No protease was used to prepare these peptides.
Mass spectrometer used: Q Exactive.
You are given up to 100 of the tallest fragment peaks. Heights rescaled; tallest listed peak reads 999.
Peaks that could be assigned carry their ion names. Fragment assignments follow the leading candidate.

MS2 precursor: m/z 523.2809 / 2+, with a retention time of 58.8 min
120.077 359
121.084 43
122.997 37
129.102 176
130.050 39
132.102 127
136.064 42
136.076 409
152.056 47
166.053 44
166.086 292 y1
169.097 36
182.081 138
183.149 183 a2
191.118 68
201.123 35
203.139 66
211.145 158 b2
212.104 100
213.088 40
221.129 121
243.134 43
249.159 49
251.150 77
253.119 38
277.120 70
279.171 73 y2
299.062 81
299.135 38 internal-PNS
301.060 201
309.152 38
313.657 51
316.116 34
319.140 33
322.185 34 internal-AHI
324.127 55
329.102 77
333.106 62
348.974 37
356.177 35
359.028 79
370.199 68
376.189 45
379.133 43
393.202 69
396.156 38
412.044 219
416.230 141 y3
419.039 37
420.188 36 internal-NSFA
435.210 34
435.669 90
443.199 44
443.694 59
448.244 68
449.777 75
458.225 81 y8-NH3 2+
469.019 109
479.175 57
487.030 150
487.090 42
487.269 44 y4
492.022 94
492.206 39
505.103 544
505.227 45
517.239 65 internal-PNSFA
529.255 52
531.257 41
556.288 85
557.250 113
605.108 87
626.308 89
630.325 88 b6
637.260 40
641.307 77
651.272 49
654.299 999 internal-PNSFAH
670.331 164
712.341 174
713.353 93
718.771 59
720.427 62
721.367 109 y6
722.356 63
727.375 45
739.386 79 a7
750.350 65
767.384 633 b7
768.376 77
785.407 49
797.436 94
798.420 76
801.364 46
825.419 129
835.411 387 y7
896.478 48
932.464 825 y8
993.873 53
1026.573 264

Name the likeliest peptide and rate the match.
IPNSFAHIF
Posterior probability: 99%

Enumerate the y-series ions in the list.
y1, y2, y3, y4, y6, y7 and y8.

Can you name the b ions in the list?
b2, b6 and b7.

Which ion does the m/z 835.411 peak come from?
m/z 835.411 = y7; the last 7 residues (NSFAHIF), charge 1+.

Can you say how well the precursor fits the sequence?
Theoretical m/z 523.2769; mass error +7.6 ppm.